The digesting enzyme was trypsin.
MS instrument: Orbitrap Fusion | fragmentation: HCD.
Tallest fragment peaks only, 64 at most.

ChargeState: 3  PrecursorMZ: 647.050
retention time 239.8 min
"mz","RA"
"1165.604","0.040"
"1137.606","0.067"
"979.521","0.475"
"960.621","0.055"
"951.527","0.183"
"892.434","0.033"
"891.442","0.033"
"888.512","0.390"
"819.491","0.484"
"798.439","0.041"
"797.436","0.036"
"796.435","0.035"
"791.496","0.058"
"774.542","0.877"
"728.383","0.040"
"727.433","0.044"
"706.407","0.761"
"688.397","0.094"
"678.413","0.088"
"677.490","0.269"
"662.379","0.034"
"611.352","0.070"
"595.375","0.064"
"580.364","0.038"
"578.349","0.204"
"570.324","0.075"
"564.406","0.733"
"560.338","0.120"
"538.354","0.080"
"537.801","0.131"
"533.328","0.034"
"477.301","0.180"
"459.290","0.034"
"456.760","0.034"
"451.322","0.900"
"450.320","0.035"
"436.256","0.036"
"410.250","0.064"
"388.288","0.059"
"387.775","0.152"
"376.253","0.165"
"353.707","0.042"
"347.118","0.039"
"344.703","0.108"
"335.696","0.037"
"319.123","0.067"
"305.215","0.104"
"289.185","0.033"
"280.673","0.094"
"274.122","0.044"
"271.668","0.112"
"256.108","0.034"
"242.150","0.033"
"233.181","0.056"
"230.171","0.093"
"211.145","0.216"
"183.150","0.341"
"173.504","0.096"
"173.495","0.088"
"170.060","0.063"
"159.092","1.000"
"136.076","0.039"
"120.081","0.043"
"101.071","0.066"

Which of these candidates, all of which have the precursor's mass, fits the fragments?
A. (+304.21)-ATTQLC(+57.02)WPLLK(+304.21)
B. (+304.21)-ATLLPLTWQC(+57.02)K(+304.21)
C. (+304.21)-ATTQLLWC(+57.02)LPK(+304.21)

Which one? A, (+304.21)-ATTQLC(+57.02)WPLLK(+304.21).

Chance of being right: 0.99
Peaks accounted for:
m/z 159.092: immonium W
m/z 451.322: y1
m/z 774.542: y4
m/z 706.407: b4
m/z 564.406: y2
m/z 819.491: b5
m/z 979.521: b6
m/z 183.150: internal PL-CO
m/z 677.490: y3
m/z 211.145: internal PL
m/z 578.349: b3
m/z 951.527: a6
m/z 477.301: b2
m/z 376.253: b1
m/z 387.775: y4(2+)
m/z 560.338: b3-H2O
m/z 305.215: tag ion
m/z 688.397: b4-H2O
m/z 678.413: a4
m/z 319.123: internal C(+57.02)W-CO
m/z 1137.606: a7
m/z 101.071: immonium Q
m/z 791.496: a5
m/z 960.621: y5
m/z 274.122: internal LC(+57.02)
m/z 1165.604: b7
m/z 347.118: internal C(+57.02)W
m/z 459.290: b2-H2O
m/z 242.150: internal QL